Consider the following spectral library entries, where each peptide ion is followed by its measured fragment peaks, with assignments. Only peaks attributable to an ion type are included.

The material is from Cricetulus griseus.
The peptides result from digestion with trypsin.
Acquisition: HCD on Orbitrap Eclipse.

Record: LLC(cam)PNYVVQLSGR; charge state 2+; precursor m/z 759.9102
[
133.043	287 = Imm-C(cam);
136.076	38 = Imm-Y;
173.129	17 = LS-CO internal;
175.119	35 = y1;
199.181	161 = a2;
201.124	23 = LS internal;
212.103	43 = PN internal;
227.176	132 = b2;
228.135	13 = VQ internal;
232.141	32 = y2;
258.091	20 = C(cam)P internal;
274.122	22 = LC(cam) internal;
319.173	58 = y3;
359.212	26 = a3;
372.134	37 = C(cam)PN internal;
375.167	37 = PNY internal;
387.207	200 = b3;
432.257	58 = y4;
474.235	23 = PNYV internal;
535.198	37 = C(cam)PNY internal;
560.316	100 = y5;
566.810	146 = y10²⁺;
637.820	66 = y11-H2O²⁺;
638.315	90 = y11-NH3²⁺;
646.825	329 = y11²⁺;
659.384	213 = y6;
921.516	119 = y8;
1035.559	97 = y9;
1115.588	26 = y10-NH3;
1132.612	1000 = y10;
1292.641	157 = y11
]
Confidence: firm

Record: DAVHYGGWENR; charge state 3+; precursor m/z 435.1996
[
136.076	187 = Imm-Y;
159.077	626 = a2;
159.092	598 = Imm-W;
175.119	213 = y1;
187.072	176 = b2;
209.140	88 = VH-CO internal;
237.135	406 = VH internal;
272.136	139 = y2-NH3;
273.135	126 = HY-CO internal;
278.114	145 = YGG internal;
289.163	584 = y2;
294.133	168 = y4-NH3²⁺;
301.130	182 = HY internal;
308.173	81 = AVH internal;
400.196	367 = y3-H2O;
401.179	79 = y3-NH3;
415.174	79 = HYGG internal;
418.205	1000 = y3;
423.200	174 = b4;
509.729	414 = y8²⁺;
559.264	126 = y9²⁺;
586.266	66 = b5;
604.285	140 = y4;
643.286	73 = b6;
661.306	135 = y5;
700.308	263 = b7;
718.328	489 = y6;
881.391	787 = y7
]
Confidence: firm

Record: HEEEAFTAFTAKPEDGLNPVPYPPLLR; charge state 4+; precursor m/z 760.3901
[
175.119	35 = y1;
233.129	36 = PY-CO internal;
261.124	26 = PY internal;
298.201	42 = y5²⁺;
428.259	62 = y7²⁺;
449.191	29 = b8-H2O²⁺;
595.394	91 = y5;
596.232	31 = b5;
626.280	41 = PEDGLN internal;
695.659	35 = b19³⁺;
743.303	40 = b6;
826.338	24 = b7-H2O;
844.350	34 = b7;
852.381	30 = b15²⁺;
855.511	1000 = y7;
880.893	66 = b16²⁺;
915.386	88 = b8;
937.436	60 = b17²⁺;
985.453	24 = b18-H2O²⁺;
985.948	47 = b18-NH3²⁺;
994.457	372 = b18²⁺;
1051.632	27 = y9;
1062.455	70 = b9;
1163.501	27 = b10;
1216.527	27 = b11-H2O;
1234.539	51 = b11
]
Confidence: firm

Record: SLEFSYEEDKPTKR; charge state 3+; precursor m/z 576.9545
[
173.129	1000 = a2;
175.119	97 = y1;
201.124	337 = b2;
215.139	23 = LE-CO internal;
223.108	43 = SY-CO internal;
243.134	29 = LE internal;
249.124	71 = EF-CO internal;
251.103	22 = SY internal;
259.108	19 = EF-H2O internal;
277.119	32 = EF internal;
293.114	22 = YE internal;
315.209	17 = y5²⁺;
330.167	79 = b3;
346.141	43 = EFS-H2O internal;
364.151	21 = EFS internal;
380.146	16 = SYE internal;
428.239	19 = y7-H2O²⁺;
437.244	25 = y7²⁺;
492.760	34 = y8-H2O²⁺;
501.315	194 = y4;
501.765	74 = y8²⁺;
583.298	166 = y9²⁺;
617.809	28 = y10-H2O²⁺;
626.813	403 = y10²⁺;
629.411	163 = y5;
691.342	39 = y11-H2O²⁺;
700.348	607 = y11²⁺;
744.438	83 = y6;
755.864	305 = y12-H2O²⁺;
764.869	888 = y12²⁺;
821.412	21 = y13²⁺;
873.480	95 = y7;
1002.523	105 = y8;
1165.587	48 = y9;
1252.618	59 = y10
]
Confidence: firm